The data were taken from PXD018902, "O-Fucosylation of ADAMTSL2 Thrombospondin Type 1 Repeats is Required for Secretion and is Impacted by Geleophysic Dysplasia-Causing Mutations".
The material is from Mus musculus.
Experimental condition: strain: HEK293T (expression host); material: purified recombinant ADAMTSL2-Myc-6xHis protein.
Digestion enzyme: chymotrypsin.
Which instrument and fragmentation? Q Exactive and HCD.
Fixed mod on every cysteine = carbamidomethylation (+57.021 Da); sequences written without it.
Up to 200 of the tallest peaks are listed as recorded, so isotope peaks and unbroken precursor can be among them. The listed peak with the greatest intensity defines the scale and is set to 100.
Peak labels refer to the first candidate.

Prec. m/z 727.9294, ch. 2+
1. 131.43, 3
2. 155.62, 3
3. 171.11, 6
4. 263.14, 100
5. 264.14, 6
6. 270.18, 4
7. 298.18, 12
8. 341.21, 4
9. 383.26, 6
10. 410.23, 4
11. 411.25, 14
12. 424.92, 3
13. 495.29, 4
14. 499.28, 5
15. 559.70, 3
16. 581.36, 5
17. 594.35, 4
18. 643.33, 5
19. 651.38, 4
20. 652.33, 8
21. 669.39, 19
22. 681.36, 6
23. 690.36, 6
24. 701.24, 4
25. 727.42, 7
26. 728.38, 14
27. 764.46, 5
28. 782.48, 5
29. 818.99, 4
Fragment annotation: 171.11 -> b2; 263.14 -> y2; 264.14 -> y2 isotope; 270.18 -> b3; 298.18 -> IPS internal; 341.21 -> b4; 410.23 -> b5-H2O; 411.25 -> IPSL internal; 499.28 -> b6; 594.35 -> b7-H2O; 651.38 -> b8-H2O; 669.39 -> b8; 764.46 -> b9-H2O
Match: AVVASALGIPSLLPF [0.99]
Modified residues: none; Formula: C70H115N15O18; Error: -7.0 ppm; Share of listed intensity explained: 69%; Bonds covered: 6 of 14; Taxon: Mus musculus; Observed mass: 1453.844 Da; Order taken from the database: A1-V2, S5-A6, L7-G8, I9-L13, P14-F15